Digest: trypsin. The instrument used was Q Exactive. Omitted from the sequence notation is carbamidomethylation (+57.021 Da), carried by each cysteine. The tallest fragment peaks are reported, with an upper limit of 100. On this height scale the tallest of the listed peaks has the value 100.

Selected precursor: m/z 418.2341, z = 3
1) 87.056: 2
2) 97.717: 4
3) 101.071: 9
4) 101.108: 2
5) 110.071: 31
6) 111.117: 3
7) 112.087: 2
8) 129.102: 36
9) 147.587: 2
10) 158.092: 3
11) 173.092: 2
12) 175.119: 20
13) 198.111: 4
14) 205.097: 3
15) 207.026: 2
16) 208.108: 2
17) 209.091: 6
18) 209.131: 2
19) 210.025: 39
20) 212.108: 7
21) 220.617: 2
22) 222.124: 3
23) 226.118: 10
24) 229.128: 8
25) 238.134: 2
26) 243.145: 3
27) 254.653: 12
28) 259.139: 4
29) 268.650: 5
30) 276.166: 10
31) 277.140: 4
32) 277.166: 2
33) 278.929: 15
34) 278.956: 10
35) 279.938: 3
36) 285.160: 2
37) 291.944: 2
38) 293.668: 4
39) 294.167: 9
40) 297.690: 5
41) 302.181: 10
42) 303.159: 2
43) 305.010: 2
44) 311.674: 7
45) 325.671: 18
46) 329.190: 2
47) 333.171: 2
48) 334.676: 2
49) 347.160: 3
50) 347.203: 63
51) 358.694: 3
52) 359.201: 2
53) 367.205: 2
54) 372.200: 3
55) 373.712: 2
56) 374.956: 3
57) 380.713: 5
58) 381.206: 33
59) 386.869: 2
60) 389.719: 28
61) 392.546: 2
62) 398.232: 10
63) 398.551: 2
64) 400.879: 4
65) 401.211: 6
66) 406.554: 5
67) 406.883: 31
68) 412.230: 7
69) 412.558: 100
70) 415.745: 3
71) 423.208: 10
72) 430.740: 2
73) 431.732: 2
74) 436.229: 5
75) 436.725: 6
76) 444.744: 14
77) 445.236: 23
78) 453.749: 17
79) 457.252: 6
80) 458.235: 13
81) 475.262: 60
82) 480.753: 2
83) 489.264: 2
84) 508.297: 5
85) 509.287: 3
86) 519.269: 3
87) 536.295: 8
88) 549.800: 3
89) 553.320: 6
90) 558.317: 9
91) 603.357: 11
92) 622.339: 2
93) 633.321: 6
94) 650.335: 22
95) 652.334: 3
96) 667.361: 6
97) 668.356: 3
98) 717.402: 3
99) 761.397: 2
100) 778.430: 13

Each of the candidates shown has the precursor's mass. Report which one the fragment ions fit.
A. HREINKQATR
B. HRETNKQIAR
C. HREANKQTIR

A (HREINKQATR).

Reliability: confident
Matched peaks: 87.056 is immonium N | 101.071 is immonium Q | 101.108 is immonium K | 110.071 is immonium H | 112.087 is immonium R-NH3 | 147.587 is b2^2+ | 158.092 is y1-NH3 | 173.092 is internal-AT | 175.119 is y1 | 212.108 is b3^2+ | 229.128 is y4-H2O^2+ | 238.134 is y4^2+ | 243.145 is internal-NK | 259.139 is y2-NH3 | 268.650 is b4^2+ | 276.166 is y2 | 277.140 is b2-NH3 | 293.668 is y5-NH3^2+ | 294.167 is b2 | 302.181 is y5^2+ | 325.671 is b5^2+ | 329.190 is y3-H2O | 347.203 is y3 | 359.201 is y6^2+ | 380.713 is b6-H2O^2+ | 381.206 is b6-NH3^2+ | 389.719 is b6^2+ | 412.230 is prec-H2O^3+ | 412.558 is prec-NH3^3+ | 415.745 is y7^2+ | 423.208 is b3 | 444.744 is b7-H2O^2+ | 445.236 is b7-NH3^2+ | 453.749 is b7^2+ | 457.252 is y4-H2O | 458.235 is y4-NH3 | 475.262 is y4 | 480.753 is b8-NH3^2+ | 489.264 is b8^2+ | 508.297 is a4 | 519.269 is b4-NH3 | 536.295 is b4 | 549.800 is y9-NH3^2+ | 558.317 is y9^2+ | 603.357 is y5 | 622.339 is a5 | 650.335 is b5 | 717.402 is y6 | 761.397 is b6-NH3 | 778.430 is b6